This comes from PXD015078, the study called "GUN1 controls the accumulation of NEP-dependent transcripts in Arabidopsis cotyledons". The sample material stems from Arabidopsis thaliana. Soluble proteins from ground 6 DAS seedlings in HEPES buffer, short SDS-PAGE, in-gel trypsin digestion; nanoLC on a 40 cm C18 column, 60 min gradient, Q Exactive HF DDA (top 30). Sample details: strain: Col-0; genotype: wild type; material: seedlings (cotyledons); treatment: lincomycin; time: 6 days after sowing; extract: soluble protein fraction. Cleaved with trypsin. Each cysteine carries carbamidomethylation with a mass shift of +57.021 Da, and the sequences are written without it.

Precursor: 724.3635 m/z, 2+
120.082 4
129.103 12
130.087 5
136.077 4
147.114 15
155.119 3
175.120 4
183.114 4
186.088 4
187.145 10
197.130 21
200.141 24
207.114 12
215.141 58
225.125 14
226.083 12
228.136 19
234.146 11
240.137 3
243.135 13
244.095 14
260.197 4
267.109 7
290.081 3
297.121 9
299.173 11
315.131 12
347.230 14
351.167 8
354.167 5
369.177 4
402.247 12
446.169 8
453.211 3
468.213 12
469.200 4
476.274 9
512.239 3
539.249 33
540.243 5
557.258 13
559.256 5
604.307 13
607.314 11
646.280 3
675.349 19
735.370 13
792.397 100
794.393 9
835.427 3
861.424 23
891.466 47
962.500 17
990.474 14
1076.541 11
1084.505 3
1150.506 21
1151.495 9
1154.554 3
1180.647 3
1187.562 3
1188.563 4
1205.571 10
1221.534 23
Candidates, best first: {"EIENAVGGAMELSK": "99%"}
Modifications: none | Calculated mass: 1446.7024 Da | Matched intensity: 61% | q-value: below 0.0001 | Measured neutral mass: 1446.712 Da | Order not shown by the fragments: E1-I2, G8-A9
Ion assignments: 792.397 = y8; 215.141 = a2; 891.466 = y9; 539.249 = b5-H2O; 228.136 = AVG internal; 962.500 = y10; 147.114 = y1; 244.095 = EN internal; 347.230 = y3; 225.125 = b2-H2O; 735.370 = y7; 243.135 = b2; 557.258 = b5; 468.213 = b4-H2O; 129.103 = y1-H2O; 226.083 = EN-H2O internal; 315.131 = ENA internal; 607.314 = y5; 1076.541 = y11; 234.146 = y2; 297.121 = ENA-H2O internal; 476.274 = y4; 130.087 = y1-NH3; 354.167 = b3-H2O; 186.088 = NA internal; 469.200 = b4-NH3; 1188.563 = y12-NH3; 1187.562 = y12-H2O